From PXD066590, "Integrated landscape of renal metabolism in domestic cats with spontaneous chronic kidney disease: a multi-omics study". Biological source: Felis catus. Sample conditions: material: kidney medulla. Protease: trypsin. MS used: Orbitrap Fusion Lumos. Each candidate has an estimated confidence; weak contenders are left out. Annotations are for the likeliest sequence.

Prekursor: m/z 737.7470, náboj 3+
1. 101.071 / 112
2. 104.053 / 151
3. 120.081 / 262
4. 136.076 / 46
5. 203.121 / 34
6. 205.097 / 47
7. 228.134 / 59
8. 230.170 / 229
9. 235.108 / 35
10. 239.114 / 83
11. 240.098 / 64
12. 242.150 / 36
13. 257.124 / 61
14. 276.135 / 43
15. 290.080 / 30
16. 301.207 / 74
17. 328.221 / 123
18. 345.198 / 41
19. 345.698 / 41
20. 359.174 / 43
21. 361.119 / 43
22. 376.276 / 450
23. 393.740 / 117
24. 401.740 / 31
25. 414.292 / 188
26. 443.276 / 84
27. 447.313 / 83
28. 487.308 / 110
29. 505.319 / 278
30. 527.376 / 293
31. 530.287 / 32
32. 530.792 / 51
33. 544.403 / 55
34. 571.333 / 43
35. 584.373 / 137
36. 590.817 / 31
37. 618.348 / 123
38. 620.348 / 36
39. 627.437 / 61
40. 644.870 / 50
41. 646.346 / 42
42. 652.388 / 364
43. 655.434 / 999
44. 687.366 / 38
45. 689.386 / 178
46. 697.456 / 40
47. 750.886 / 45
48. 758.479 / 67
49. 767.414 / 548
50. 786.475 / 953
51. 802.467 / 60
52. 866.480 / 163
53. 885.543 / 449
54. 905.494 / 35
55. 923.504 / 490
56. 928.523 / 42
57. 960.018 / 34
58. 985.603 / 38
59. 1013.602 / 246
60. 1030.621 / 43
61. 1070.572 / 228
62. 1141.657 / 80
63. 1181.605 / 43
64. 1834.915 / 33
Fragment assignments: 376.276 y1 +K[+229.1629], 505.319 y2 +E, 652.388 y3 +F, 767.414 y4 +D, 866.480 y5 +V, 923.504 y6 +G, 1070.572 y7 +F, 301.207 b1 +[+229.1629]-A, 414.292 b2 +L, 527.376 b3 +L, 655.434 b4 +Q, 786.475 b5 +M, 885.543 b6 +V, 1013.602 b7 +Q, 1141.657 b8 +Q, 487.308 y2-H2O, 905.494 y6-H2O, 1181.605 y8-NH3, 590.817 y8-H2O²⁺, 627.437 a4, 758.479 a5, 985.603 a7, 205.097 internal FG, 228.134 internal VQ, 242.150 internal LQ, 257.124 internal QQ, 276.135 internal QF, 359.174 internal QMV, 101.071 Imm-Q, 104.053 Imm-M, 120.081 Imm-F, 230.170 whole tag
Assignment: [+229.1629]-ALLQMVQQFGVDFEK[+229.1629]
Match probability: 0.99
Modified residues: a TMT 6/10/11-plex tag on the N-terminus and a TMT 6/10/11-plex tag on K15
Molecular formula: C96[13C]8H165N21[15N]2O27S
Calculated monoisotopic mass: 2210.2175 Da
Precursor mass error: +0.8 ppm
Source protein: dynamin GTPase (DNM2, A0ABI8AL26)
Organism: Felis catus